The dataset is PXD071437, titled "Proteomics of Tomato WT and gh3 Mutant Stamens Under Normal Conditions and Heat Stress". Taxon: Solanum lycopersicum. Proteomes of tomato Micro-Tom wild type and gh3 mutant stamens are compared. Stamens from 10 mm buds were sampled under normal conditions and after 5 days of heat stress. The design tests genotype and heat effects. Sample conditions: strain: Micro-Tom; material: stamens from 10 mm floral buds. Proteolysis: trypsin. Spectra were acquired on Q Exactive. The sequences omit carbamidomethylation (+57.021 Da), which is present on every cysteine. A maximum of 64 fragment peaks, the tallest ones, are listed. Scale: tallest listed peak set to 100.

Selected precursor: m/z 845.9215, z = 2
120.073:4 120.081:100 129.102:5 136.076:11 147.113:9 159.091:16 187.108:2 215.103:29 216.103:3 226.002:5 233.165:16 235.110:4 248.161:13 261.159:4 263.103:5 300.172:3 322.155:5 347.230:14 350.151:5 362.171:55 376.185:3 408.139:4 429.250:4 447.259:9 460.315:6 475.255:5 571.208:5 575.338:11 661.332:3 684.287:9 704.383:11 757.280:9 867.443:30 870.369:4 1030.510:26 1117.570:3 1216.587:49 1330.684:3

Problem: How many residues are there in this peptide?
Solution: The peptide is 13 residues long.

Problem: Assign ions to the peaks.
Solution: 120.081 [imm F]; 129.102 [y1-H2O]; 136.076 [imm Y]; 147.113 [y1]; 159.091 [imm W]; 187.108 [a2]; 215.103 [b2]; 233.165 [internal FI-CO]; 235.110 [internal DF-CO]; 248.161 [y2]; 261.159 [internal FI]; 263.103 [internal DF]; 300.172 [internal IW]; 322.155 [internal WY-CO]; 347.230 [y3]; 350.151 [internal WY]; 362.171 [b3]; 376.185 [internal DFI]; 408.139 [internal YED]; 447.259 [a4]; 460.315 [y4]; 475.255 [b4]; 575.338 [y5]; 661.332 [b5]; 704.383 [y6]; 867.443 [y7]; 1030.510 [y8]; 1216.587 [y9]

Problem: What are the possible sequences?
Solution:
1. VDFIWYYEDIVTK - 99%

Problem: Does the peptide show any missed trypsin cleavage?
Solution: No.